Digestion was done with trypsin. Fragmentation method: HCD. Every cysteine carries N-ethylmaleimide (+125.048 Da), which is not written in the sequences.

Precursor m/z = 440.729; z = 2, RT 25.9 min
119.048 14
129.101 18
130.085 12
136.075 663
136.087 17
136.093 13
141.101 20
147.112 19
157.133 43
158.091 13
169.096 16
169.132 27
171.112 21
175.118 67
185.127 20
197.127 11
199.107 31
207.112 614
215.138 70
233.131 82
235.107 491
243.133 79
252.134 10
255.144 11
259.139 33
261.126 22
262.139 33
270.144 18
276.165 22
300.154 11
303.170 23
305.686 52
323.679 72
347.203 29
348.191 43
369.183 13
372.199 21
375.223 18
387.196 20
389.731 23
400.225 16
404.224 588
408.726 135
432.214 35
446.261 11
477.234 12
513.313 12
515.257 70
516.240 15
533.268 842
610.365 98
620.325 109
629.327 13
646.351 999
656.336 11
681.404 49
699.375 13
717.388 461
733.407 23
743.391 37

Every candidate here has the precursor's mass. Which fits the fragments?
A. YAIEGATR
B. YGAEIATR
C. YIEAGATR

Candidate A: YAIEGATR.

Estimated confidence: 99%
Marked peaks:
646.351: y_6
533.268: y_5
136.075: immonium Y
207.112: a_2
404.224: y_4
235.107: b_2
717.388: y_7
243.133: int(IE)
323.679: y_6^2
515.257: y_5-H2O
215.138: int(IE-CO)
175.118: y_1
348.191: b_3
157.133: int(AI-CO)
432.214: prec-NH3^2
259.139: y_2-NH3
347.203: y_3
276.165: y_2
387.196: y_4-NH3
185.127: int(AI)
516.240: b_5-H2O
699.375: y_7-H2O
629.327: y_6-NH3
158.091: y_1-NH3
477.234: b_4
300.154: int(IEG)